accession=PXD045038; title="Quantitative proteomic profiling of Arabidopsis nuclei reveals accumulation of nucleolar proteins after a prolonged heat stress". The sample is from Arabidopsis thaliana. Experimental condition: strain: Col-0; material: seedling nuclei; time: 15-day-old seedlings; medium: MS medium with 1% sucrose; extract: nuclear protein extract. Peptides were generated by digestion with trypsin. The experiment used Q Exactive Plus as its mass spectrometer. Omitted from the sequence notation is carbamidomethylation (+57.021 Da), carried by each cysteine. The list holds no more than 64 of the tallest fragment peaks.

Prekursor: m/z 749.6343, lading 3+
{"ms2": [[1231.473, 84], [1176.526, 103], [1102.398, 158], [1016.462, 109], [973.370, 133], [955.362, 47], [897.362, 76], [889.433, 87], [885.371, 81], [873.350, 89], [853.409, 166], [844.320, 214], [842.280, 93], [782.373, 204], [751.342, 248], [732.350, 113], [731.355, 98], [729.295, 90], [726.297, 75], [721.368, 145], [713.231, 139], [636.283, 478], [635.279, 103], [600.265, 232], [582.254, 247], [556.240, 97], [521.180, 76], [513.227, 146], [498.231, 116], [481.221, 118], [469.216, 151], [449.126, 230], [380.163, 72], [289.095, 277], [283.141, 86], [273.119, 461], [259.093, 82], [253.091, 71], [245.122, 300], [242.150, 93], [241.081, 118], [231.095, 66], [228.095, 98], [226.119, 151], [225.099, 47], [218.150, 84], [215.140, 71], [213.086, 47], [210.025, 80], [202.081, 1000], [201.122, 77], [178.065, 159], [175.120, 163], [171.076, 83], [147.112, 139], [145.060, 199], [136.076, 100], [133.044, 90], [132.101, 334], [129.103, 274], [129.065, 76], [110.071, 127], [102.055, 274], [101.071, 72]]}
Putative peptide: SGGAPGAGGESSTEEEDESHDEL (confidence 99%)
Mods: none; Formula: C87H131N25O45; Monoisotopic mass: 2245.8731 Da; Matched intensity: 45%; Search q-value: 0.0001; Observed mass: 2245.881 Da; Stretches of unproven order: S1-G2, P5-A7, G8-T13, H20-E22
Labelled peaks: y1 (132.101), y4 (513.227), y5 (600.265), y6 (729.295), y7 (844.320), y8 (973.370), y9 (1102.398), y10 (1231.473), b2 (145.060), b3 (202.081), b4 (273.119), b7 (498.231), y5-H2O (582.254), y8-H2O (955.362), b12-H2O (897.362), a4 (245.122), internal GAP (226.119), internal GGAP (283.141), imm E (102.055), imm H (110.071)